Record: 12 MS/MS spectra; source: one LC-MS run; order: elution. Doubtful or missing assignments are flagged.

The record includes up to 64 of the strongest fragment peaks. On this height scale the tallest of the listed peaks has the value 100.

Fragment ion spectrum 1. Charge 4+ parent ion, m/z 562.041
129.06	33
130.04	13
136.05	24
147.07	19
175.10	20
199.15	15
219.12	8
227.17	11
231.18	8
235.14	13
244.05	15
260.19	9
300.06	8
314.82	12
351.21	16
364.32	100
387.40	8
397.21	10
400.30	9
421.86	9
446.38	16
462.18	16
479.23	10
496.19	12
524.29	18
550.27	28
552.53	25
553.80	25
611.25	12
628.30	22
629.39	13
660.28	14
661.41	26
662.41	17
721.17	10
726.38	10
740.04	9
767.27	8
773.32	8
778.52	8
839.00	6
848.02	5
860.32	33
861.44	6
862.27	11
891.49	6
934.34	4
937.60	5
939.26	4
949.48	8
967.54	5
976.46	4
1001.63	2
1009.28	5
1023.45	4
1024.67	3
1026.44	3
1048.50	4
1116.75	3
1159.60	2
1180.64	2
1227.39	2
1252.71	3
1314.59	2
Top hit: LIHEDGIIRPYNGSEAQGFK with an M+1 precursor
Probability correct: 99%
Also possible: nothing close
Monoisotopic mass: 2243.1335 Da
Explained intensity: 48%
Order not shown by the fragments: E4-I7, P10-Y11, N12-G13, S14-E15
Explained peaks:
129.06	33	y1-H2O
130.04	13	?
136.05	24	imm. Y
147.07	19	y1
175.10	20	?
199.15	15	a2
219.12	8	?
227.17	11	b2
231.18	8	?
235.14	13	?
244.05	15	?
260.19	9	?
300.06	8	?
314.82	12	?
351.21	16	y3
364.32	100	b3
387.40	8	?
397.21	10	?
400.30	9	?
421.86	9	?
446.38	16	b8 2+
462.18	16	y4-NH3
479.23	10	y4
496.19	12	?
524.29	18	b9 2+
550.27	28	y5
552.53	25	?
553.80	25	?
611.25	12	?
628.30	22	?
629.39	13	?
660.28	14	?
661.41	26	y6-H2O
662.41	17	?
721.17	10	?
726.38	10	?
740.04	9	b13 2+
767.27	8	?
773.32	8	?
778.52	8	b7
839.00	6	b15-H2O 2+
848.02	5	b15 2+
860.32	33	?
861.44	6	?
862.27	11	?
891.49	6	b8
934.34	4	?
937.60	5	y9
939.26	4	?
949.48	8	?
967.54	5	?
976.46	4	b18 2+
1001.63	2	?
1009.28	5	y18 2+
1023.45	4	?
1024.67	3	?
1026.44	3	?
1048.50	4	?
1116.75	3	?
1159.60	2	?
1180.64	2	?
1227.39	2	?
1252.71	3	?
1314.59	2	?

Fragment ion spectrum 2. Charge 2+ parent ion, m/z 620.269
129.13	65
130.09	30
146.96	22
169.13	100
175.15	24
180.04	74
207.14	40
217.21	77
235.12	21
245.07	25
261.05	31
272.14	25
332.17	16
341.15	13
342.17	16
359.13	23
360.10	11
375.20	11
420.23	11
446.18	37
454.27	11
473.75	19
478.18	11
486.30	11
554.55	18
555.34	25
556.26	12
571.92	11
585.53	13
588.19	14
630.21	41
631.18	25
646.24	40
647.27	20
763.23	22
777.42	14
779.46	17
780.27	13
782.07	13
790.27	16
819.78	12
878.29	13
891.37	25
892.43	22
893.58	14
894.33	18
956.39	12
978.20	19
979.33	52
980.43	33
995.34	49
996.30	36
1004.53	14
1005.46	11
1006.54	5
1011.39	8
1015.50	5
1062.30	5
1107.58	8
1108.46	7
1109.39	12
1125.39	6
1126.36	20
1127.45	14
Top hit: LMTDDW[+31.9898]SSPR
Probability correct: 90%
Also possible: nothing close
Monoisotopic mass: 1238.5238 Da
Explained intensity: 27%
Order not shown by the fragments: D4-W6
Explained peaks:
129.13	65	?
130.09	30	?
146.96	22	?
169.13	100	?
175.15	24	y1
180.04	74	?
207.14	40	?
217.21	77	a2
235.12	21	?
245.07	25	b2
261.05	31	?
272.14	25	y2
332.17	16	?
341.15	13	y3-H2O
342.17	16	y3-NH3
359.13	23	y3
360.10	11	?
375.20	11	?
420.23	11	?
446.18	37	y4
454.27	11	?
473.75	19	?
478.18	11	?
486.30	11	?
554.55	18	?
555.34	25	?
556.26	12	?
571.92	11	?
585.53	13	?
588.19	14	?
630.21	41	?
631.18	25	?
646.24	40	?
647.27	20	?
763.23	22	?
777.42	14	?
779.46	17	?
780.27	13	?
782.07	13	?
790.27	16	?
819.78	12	?
878.29	13	?
891.37	25	?
892.43	22	?
893.58	14	?
894.33	18	y7
956.39	12	?
978.20	19	?
979.33	52	?
980.43	33	?
995.34	49	y8
996.30	36	y8 isotope
1004.53	14	?
1005.46	11	?
1006.54	5	?
1011.39	8	?
1015.50	5	?
1062.30	5	?
1107.58	8	?
1108.46	7	?
1109.39	12	y9-NH3
1125.39	6	?
1126.36	20	y9
1127.45	14	y9 isotope

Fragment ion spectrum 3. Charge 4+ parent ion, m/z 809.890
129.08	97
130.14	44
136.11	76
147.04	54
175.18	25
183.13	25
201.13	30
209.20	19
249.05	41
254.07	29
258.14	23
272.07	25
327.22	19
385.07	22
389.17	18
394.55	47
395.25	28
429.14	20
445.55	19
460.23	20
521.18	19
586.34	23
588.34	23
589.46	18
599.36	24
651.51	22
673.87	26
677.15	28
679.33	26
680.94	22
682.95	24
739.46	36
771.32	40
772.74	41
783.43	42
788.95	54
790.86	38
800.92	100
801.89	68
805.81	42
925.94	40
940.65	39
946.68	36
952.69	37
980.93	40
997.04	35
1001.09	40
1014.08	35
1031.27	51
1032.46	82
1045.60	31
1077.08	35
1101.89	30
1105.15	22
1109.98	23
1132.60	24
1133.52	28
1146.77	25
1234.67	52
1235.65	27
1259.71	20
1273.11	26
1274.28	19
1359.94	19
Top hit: QEEEARRAAAASAAEAGITSTTGDDSDEALLK with an M+2 precursor
Probability correct: 35%
Also possible: nothing close
Explained peaks:
129.08	97	y1-H2O
130.14	44	?
136.11	76	?
147.04	54	y1
175.18	25	?
183.13	25	?
201.13	30	?
209.20	19	?
249.05	41	?
254.07	29	?
258.14	23	b2
272.07	25	?
327.22	19	?
385.07	22	?
389.17	18	?
394.55	47	?
395.25	28	?
429.14	20	?
445.55	19	?
460.23	20	?
521.18	19	b9 2+
586.34	23	?
588.34	23	?
589.46	18	?
599.36	24	?
651.51	22	?
673.87	26	?
677.15	28	?
679.33	26	?
680.94	22	?
682.95	24	?
739.46	36	?
771.32	40	b15 2+
772.74	41	?
783.43	42	y15 2+
788.95	54	?
790.86	38	?
800.92	100	?
801.89	68	?
805.81	42	?
925.94	40	?
940.65	39	?
946.68	36	?
952.69	37	?
980.93	40	?
997.04	35	?
1001.09	40	?
1014.08	35	?
1031.27	51	?
1032.46	82	?
1045.60	31	?
1077.08	35	?
1101.89	30	?
1105.15	22	?
1109.98	23	?
1132.60	24	?
1133.52	28	y24 2+
1146.77	25	?
1234.67	52	?
1235.65	27	?
1259.71	20	?
1273.11	26	?
1274.28	19	?
1359.94	19	?

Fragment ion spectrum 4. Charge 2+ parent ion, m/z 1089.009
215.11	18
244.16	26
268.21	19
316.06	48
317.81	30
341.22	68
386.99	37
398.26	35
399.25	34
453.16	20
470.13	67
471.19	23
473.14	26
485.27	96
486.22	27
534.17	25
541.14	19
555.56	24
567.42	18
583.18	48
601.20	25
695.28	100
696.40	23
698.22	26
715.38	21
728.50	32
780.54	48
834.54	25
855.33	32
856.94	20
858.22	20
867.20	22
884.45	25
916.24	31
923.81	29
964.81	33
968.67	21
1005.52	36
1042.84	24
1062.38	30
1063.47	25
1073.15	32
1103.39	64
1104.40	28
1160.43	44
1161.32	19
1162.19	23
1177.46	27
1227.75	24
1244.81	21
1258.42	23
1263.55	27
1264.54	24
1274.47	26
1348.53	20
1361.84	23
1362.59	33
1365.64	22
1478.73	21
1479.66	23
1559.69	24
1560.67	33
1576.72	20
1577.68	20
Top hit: TDVATLNTSNGPSGS[+79.9663]PISGPPK
Probability correct: 95%
Also possible: nothing close
Monoisotopic mass: 2176.0049 Da
Explained intensity: 56%
Order not shown by the fragments: T1-V3, T5-L6, T8-S9, P12-S13, G14-S15, P16-I17, P21-K22
Explained peaks:
215.11	18	?
244.16	26	y2
268.21	19	?
316.06	48	b3
317.81	30	?
341.22	68	y3
386.99	37	b4
398.26	35	y4
399.25	34	?
453.16	20	?
470.13	67	b5-H2O
471.19	23	b5-H2O isotope
473.14	26	?
485.27	96	y5
486.22	27	y5 isotope
534.17	25	?
541.14	19	?
555.56	24	?
567.42	18	?
583.18	48	b6-H2O
601.20	25	b6
695.28	100	y7
696.40	23	y7 isotope
698.22	26	b7-NH3
715.38	21	b7
728.50	32	?
780.54	48	?
834.54	25	?
855.33	32	?
856.94	20	?
858.22	20	?
867.20	22	?
884.45	25	?
916.24	31	?
923.81	29	?
964.81	33	?
968.67	21	?
1005.52	36	y11-H3PO4
1042.84	24	?
1062.38	30	y12-H3PO4
1063.47	25	y12-H3PO4 isotope
1073.15	32	?
1103.39	64	y11
1104.40	28	y11 isotope
1160.43	44	y12
1161.32	19	y12 isotope
1162.19	23	?
1177.46	27	?
1227.75	24	?
1244.81	21	?
1258.42	23	b13
1263.55	27	y14-H3PO4
1264.54	24	y14-H3PO4 isotope
1274.47	26	y13
1348.53	20	?
1361.84	23	?
1362.59	33	?
1365.64	22	?
1478.73	21	y16-H3PO4
1479.66	23	y16-H3PO4 isotope
1559.69	24	?
1560.67	33	?
1576.72	20	y16
1577.68	20	y16 isotope

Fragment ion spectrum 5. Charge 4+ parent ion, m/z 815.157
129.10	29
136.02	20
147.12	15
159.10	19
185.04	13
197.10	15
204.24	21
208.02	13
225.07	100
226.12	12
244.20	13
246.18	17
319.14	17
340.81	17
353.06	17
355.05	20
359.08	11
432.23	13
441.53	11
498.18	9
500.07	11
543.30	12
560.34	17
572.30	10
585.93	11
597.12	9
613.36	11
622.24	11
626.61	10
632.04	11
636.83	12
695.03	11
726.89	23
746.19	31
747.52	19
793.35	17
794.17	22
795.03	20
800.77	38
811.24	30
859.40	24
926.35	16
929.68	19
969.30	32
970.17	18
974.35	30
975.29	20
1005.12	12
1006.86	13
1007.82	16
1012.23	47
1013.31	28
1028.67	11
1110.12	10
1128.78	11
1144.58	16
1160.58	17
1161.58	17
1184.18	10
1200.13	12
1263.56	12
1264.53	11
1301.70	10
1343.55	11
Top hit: SHQFLSN[+0.9840]TRVPIAKNDANCWDLSVQLDGK
Probability correct: 35%
Also possible: SHQFLSNTRVPIAKN[+0.9840]DANCWDLSVQLDGK - 25%; SHQFLSNTRVPIAKNDAN[+0.9840]CWDLSVQLDGK - 20%
Explained peaks (first sequence):
129.10	29	y1-H2O
136.02	20	?
147.12	15	y1
159.10	19	imm. W
185.04	13	?
197.10	15	a2
204.24	21	y2
208.02	13	?
225.07	100	b2
226.12	12	?
244.20	13	?
246.18	17	?
319.14	17	y3
340.81	17	?
353.06	17	b3
355.05	20	?
359.08	11	?
432.23	13	y4
441.53	11	?
498.18	9	?
500.07	11	b4
543.30	12	y5-NH3
560.34	17	y5
572.30	10	?
585.93	11	?
597.12	9	?
613.36	11	b5
622.24	11	?
626.61	10	?
632.04	11	?
636.83	12	?
695.03	11	?
726.89	23	b13 2+
746.19	31	y7
747.52	19	?
793.35	17	?
794.17	22	?
795.03	20	?
800.77	38	b21 3+
811.24	30	?
859.40	24	y8
926.35	16	?
929.68	19	?
969.30	32	y26 3+
970.17	18	?
974.35	30	y9
975.29	20	y9 isotope
1005.12	12	?
1006.86	13	?
1007.82	16	?
1012.23	47	y27 3+
1013.31	28	?
1028.67	11	?
1110.12	10	?
1128.78	11	?
1144.58	16	?
1160.58	17	y10
1161.58	17	?
1184.18	10	?
1200.13	12	b21 2+
1263.56	12	y11
1264.53	11	y11 isotope
1301.70	10	?
1343.55	11	?

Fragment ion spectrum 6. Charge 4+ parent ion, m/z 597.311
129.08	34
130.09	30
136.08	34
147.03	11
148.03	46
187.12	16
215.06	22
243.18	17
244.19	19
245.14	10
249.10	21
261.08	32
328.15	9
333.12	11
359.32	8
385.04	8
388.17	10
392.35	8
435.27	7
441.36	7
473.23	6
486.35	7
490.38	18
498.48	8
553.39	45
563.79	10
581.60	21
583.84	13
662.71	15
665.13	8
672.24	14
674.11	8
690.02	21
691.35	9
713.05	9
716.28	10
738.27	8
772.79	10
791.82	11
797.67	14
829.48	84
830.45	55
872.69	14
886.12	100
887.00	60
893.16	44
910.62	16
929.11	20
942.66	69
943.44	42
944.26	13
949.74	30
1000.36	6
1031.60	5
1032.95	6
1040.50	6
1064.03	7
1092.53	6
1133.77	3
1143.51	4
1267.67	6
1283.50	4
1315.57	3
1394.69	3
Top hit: no confident match

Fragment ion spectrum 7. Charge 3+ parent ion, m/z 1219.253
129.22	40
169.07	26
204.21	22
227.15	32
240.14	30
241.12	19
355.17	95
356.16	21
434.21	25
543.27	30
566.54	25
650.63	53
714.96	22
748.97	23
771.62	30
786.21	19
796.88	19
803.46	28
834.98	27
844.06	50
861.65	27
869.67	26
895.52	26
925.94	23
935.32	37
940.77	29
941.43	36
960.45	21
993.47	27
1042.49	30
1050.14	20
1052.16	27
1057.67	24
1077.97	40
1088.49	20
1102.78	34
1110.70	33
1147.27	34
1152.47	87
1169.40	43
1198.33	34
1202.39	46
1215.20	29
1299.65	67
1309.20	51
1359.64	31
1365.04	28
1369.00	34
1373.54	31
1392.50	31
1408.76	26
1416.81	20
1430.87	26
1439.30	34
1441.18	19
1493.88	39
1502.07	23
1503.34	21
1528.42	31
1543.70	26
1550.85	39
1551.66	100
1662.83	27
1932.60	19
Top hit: AEPEKPPSYEEAVTEVLQDQDPAAAADLGDSKQR with an M+1 precursor
Probability correct: 80%
Also possible: nothing close
Explained peaks:
129.22	40	?
169.07	26	?
204.21	22	?
227.15	32	?
240.14	30	?
241.12	19	?
355.17	95	?
356.16	21	?
434.21	25	?
543.27	30	?
566.54	25	y11 2+
650.63	53	?
714.96	22	?
748.97	23	b7
771.62	30	y15 2+
786.21	19	y7-NH3
796.88	19	?
803.46	28	y7
834.98	27	?
844.06	50	?
861.65	27	?
869.67	26	?
895.52	26	?
925.94	23	?
935.32	37	b17 2+
940.77	29	y18-H2O 2+ or y26 3+
941.43	36	?
960.45	21	?
993.47	27	?
1042.49	30	y10-H2O
1050.14	20	?
1052.16	27	?
1057.67	24	?
1077.97	40	?
1088.49	20	?
1102.78	34	?
1110.70	33	?
1147.27	34	?
1152.47	87	y32 3+
1169.40	43	b21-H2O 2+
1198.33	34	?
1202.39	46	y12
1215.20	29	?
1299.65	67	y13
1309.20	51	?
1359.64	31	?
1365.04	28	?
1369.00	34	b26 2+
1373.54	31	?
1392.50	31	?
1408.76	26	?
1416.81	20	?
1430.87	26	?
1439.30	34	?
1441.18	19	?
1493.88	39	?
1502.07	23	y28 2+
1503.34	21	?
1528.42	31	b14
1543.70	26	?
1550.85	39	y29 2+
1551.66	100	?
1662.83	27	?
1932.60	19	?

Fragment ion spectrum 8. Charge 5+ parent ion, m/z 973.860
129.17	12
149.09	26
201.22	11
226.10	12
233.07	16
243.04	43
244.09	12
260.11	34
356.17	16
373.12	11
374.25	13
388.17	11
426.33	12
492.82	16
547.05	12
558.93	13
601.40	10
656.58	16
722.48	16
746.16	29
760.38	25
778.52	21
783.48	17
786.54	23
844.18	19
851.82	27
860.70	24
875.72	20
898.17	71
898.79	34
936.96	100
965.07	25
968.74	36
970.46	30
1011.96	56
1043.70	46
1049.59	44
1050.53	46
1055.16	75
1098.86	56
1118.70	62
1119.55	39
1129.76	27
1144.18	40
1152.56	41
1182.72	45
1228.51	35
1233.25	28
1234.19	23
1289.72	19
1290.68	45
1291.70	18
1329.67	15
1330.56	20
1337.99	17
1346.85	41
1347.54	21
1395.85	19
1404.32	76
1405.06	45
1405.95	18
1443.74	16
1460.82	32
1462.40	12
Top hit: MQQCLRPEELTNQMNQIDLNTQHEQLEESYQQLVEEYRR with an M+1 precursor
Probability correct: 70%
Also possible: nothing close
Explained peaks:
129.17	12	?
149.09	26	?
201.22	11	?
226.10	12	?
233.07	16	?
243.04	43	b2-NH3
244.09	12	?
260.11	34	b2
356.17	16	?
373.12	11	?
374.25	13	?
388.17	11	b3
426.33	12	y6 2+
492.82	16	?
547.05	12	y8 2+
558.93	13	?
601.40	10	?
656.58	16	?
722.48	16	b12 2+
746.16	29	?
760.38	25	b6
778.52	21	?
783.48	17	?
786.54	23	b13 2+
844.18	19	?
851.82	27	b14 2+
860.70	24	y20 3+
875.72	20	?
898.17	71	y21 3+
898.79	34	?
936.96	100	?
965.07	25	?
968.74	36	?
970.46	30	?
1011.96	56	?
1043.70	46	?
1049.59	44	?
1050.53	46	?
1055.16	75	y25 3+
1098.86	56	y26 3+
1118.70	62	y17 2+
1119.55	39	?
1129.76	27	?
1144.18	40	?
1152.56	41	?
1182.72	45	y18 2+
1228.51	35	b10
1233.25	28	y19 2+
1234.19	23	?
1289.72	19	?
1290.68	45	?
1291.70	18	?
1329.67	15	b11
1330.56	20	?
1337.99	17	?
1346.85	41	y21 2+
1347.54	21	?
1395.85	19	?
1404.32	76	y22 2+
1405.06	45	?
1405.95	18	?
1443.74	16	b12
1460.82	32	y23 2+
1462.40	12	?

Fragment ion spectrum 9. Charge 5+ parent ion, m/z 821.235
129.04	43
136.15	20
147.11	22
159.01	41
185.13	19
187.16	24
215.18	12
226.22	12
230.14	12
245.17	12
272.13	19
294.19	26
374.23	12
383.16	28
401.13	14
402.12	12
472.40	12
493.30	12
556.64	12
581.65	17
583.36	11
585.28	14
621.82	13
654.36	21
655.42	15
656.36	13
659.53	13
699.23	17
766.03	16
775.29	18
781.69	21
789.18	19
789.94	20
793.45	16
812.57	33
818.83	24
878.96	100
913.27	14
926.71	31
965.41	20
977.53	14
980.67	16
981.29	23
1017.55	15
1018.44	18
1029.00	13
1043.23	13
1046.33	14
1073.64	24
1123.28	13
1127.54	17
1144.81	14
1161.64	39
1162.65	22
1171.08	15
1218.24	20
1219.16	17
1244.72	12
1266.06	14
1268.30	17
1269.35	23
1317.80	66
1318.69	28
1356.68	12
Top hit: ITWLAETPKAPFIPTSCVNYDHLITKPVLGKEEDFK with an M+1 precursor
Probability correct: 85%
Also possible: nothing close
Monoisotopic mass: 4100.1333 Da
Explained intensity: 33%
Order not shown by the fragments: I1-T2, L4-A5, E6-A10, P11-T15, S16-C17, N19-I24, T25-K26, P27-V28, L29-D34
Explained peaks:
129.04	43	y1-H2O
136.15	20	imm. Y
147.11	22	y1
159.01	41	imm. W
185.13	19	?
187.16	24	a2
215.18	12	b2
226.22	12	?
230.14	12	?
245.17	12	?
272.13	19	?
294.19	26	y2
374.23	12	?
383.16	28	b3-H2O
401.13	14	b3
402.12	12	?
472.40	12	?
493.30	12	?
556.64	12	b10 2+
581.65	17	?
583.36	11	?
585.28	14	b5
621.82	13	?
654.36	21	?
655.42	15	?
656.36	13	?
659.53	13	?
699.23	17	?
766.03	16	?
775.29	18	?
781.69	21	?
789.18	19	?
789.94	20	?
793.45	16	?
812.57	33	y21 3+
818.83	24	?
878.96	100	?
913.27	14	?
926.71	31	?
965.41	20	y8
977.53	14	?
980.67	16	?
981.29	23	?
1017.55	15	?
1018.44	18	?
1029.00	13	?
1043.23	13	?
1046.33	14	?
1073.64	24	y18 2+
1123.28	13	y19 2+
1127.54	17	?
1144.81	14	?
1161.64	39	y10
1162.65	22	y10 isotope
1171.08	15	?
1218.24	20	y21 2+
1219.16	17	?
1244.72	12	?
1266.06	14	?
1268.30	17	?
1269.35	23	?
1317.80	66	?
1318.69	28	?
1356.68	12	b24 2+

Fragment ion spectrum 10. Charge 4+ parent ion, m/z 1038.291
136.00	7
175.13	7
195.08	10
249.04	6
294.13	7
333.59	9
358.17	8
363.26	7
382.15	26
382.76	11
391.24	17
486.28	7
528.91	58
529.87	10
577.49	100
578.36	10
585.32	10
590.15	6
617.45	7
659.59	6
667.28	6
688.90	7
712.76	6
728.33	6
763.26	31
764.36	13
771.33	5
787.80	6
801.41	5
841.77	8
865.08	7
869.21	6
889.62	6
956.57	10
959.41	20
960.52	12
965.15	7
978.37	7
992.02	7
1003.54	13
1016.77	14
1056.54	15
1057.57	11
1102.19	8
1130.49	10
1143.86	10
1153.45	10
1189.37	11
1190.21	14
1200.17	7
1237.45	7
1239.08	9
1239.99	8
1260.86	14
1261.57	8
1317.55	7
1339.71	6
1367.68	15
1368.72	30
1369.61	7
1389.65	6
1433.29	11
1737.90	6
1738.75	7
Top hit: VVSWLVSSEGSQPDSAPPATEVRPEPPPVPPPVPPPPAER with an M+1 precursor
Probability correct: 90%
Also possible: nothing close
Monoisotopic mass: 4148.1219 Da
Explained intensity: 47%
Order not shown by the fragments: V1-L5, V6-S7, S8-A16, P17-P24, E25-V29, P32-V33, P35-E39
Explained peaks:
136.00	7	?
175.13	7	y1
195.08	10	?
249.04	6	?
294.13	7	?
333.59	9	y6 2+
358.17	8	y3-NH3
363.26	7	?
382.15	26	y7 2+
382.76	11	?
391.24	17	?
486.28	7	?
528.91	58	y10 2+
529.87	10	?
577.49	100	y11 2+
578.36	10	?
585.32	10	b5
590.15	6	?
617.45	7	?
659.59	6	?
667.28	6	?
688.90	7	?
712.76	6	?
728.33	6	?
763.26	31	y7
764.36	13	y7 isotope
771.33	5	b7
787.80	6	?
801.41	5	?
841.77	8	?
865.08	7	?
869.21	6	?
889.62	6	?
956.57	10	?
959.41	20	y9
960.52	12	y9 isotope
965.15	7	?
978.37	7	?
992.02	7	?
1003.54	13	?
1016.77	14	?
1056.54	15	y10
1057.57	11	y10 isotope
1102.19	8	?
1130.49	10	?
1143.86	10	?
1153.45	10	y11
1189.37	11	?
1190.21	14	?
1200.17	7	?
1237.45	7	?
1239.08	9	b24 2+
1239.99	8	?
1260.86	14	y24 2+
1261.57	8	?
1317.55	7	?
1339.71	6	?
1367.68	15	?
1368.72	30	?
1369.61	7	?
1389.65	6	?
1433.29	11	?
1737.90	6	?
1738.75	7	?

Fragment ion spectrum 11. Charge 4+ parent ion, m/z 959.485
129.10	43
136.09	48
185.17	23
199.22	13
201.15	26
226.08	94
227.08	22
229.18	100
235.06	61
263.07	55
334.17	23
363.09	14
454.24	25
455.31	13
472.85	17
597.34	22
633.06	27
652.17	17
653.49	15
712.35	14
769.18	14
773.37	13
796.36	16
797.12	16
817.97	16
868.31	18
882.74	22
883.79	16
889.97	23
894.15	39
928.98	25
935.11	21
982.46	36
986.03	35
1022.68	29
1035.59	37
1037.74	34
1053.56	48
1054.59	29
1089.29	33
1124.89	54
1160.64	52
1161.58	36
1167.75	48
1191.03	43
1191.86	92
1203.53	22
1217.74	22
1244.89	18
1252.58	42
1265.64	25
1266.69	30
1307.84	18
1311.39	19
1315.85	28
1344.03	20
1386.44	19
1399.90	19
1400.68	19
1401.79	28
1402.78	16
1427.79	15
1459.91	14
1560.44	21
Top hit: VYAEADTQENADRLAHEVSLAVFHIAGGVGEEPKPL with an M+2 precursor
Probability correct: 90%
Also possible: nothing close
Monoisotopic mass: 3831.9068 Da
Explained intensity: 36%
Order not shown by the fragments: V1-Y2, E4-Q8, E9-V22, P33-K34, P35-L36
Explained peaks:
129.10	43	?
136.09	48	imm. Y
185.17	23	?
199.22	13	?
201.15	26	?
226.08	94	?
227.08	22	?
229.18	100	y2
235.06	61	a2
263.07	55	b2
334.17	23	b3
363.09	14	?
454.24	25	y4
455.31	13	?
472.85	17	?
597.34	22	?
633.06	27	?
652.17	17	?
653.49	15	?
712.35	14	y6
769.18	14	y7
773.37	13	?
796.36	16	?
797.12	16	?
817.97	16	?
868.31	18	y8
882.74	22	?
883.79	16	?
889.97	23	b24 3+
894.15	39	?
928.98	25	?
935.11	21	?
982.46	36	y10
986.03	35	y28 3+
1022.68	29	?
1035.59	37	?
1037.74	34	?
1053.56	48	y11
1054.59	29	y11 isotope
1089.29	33	?
1124.89	54	?
1160.64	52	?
1161.58	36	?
1167.75	48	?
1191.03	43	y34 3+
1191.86	92	b22 2+
1203.53	22	?
1217.74	22	?
1244.89	18	?
1252.58	42	?
1265.64	25	b23 2+
1266.69	30	?
1307.84	18	?
1311.39	19	?
1315.85	28	?
1344.03	20	?
1386.44	19	?
1399.90	19	?
1400.68	19	?
1401.79	28	?
1402.78	16	?
1427.79	15	?
1459.91	14	?
1560.44	21	?

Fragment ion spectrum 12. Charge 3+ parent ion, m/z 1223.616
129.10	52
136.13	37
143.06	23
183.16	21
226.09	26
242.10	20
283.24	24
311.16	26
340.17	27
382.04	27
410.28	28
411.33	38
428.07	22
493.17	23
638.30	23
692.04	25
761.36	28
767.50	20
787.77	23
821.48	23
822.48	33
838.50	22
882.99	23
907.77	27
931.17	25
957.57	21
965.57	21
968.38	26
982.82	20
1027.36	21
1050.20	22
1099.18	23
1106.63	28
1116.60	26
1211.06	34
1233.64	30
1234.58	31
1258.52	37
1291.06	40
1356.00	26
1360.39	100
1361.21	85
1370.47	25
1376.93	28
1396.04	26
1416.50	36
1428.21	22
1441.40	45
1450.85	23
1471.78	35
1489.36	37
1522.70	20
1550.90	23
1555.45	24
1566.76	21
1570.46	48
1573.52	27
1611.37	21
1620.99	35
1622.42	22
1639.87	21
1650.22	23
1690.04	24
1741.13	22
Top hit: GIGTVTYEQPIEAVQAISMFNGQPLFDRPMMVK with an M+1 precursor
Probability correct: 65%
Also possible: GIGTVTYEQPIEAVQAISMFN[+0.9840]GQPLFDRPMMVK - 10%
Explained peaks (first sequence):
129.10	52	y1-H2O
136.13	37	imm. Y
143.06	23	a2
183.16	21	?
226.09	26	?
242.10	20	?
283.24	24	?
311.16	26	b4-H2O
340.17	27	?
382.04	27	?
410.28	28	b5-H2O
411.33	38	b8 2+
428.07	22	b5
493.17	23	?
638.30	23	?
692.04	25	?
761.36	28	y6
767.50	20	?
787.77	23	?
821.48	23	b8
822.48	33	?
838.50	22	?
882.99	23	?
907.77	27	?
931.17	25	?
957.57	21	?
965.57	21	?
968.38	26	?
982.82	20	?
1027.36	21	?
1050.20	22	?
1099.18	23	?
1106.63	28	?
1116.60	26	b21-H2O 2+
1211.06	34	?
1233.64	30	y10
1234.58	31	?
1258.52	37	?
1291.06	40	?
1356.00	26	?
1360.39	100	y24 2+
1361.21	85	?
1370.47	25	?
1376.93	28	?
1396.04	26	?
1416.50	36	?
1428.21	22	?
1441.40	45	?
1450.85	23	?
1471.78	35	?
1489.36	37	?
1522.70	20	?
1550.90	23	?
1555.45	24	?
1566.76	21	?
1570.46	48	y27 2+
1573.52	27	?
1611.37	21	?
1620.99	35	y28 2+
1622.42	22	?
1639.87	21	b16-H2O
1650.22	23	?
1690.04	24	?
1741.13	22	?

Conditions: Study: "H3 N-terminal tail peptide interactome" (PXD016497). Derived from Xenopus laevis. Sample conditions: material: egg extract; extract: biotinylated H3.3 N-terminal tail peptide pull-down, streptavidin beads. For digestion, trypsin was used. Which instrument and fragmentation? Orbitrap Fusion and HCD. MS2 resolution: low (0.5 m/z tolerance).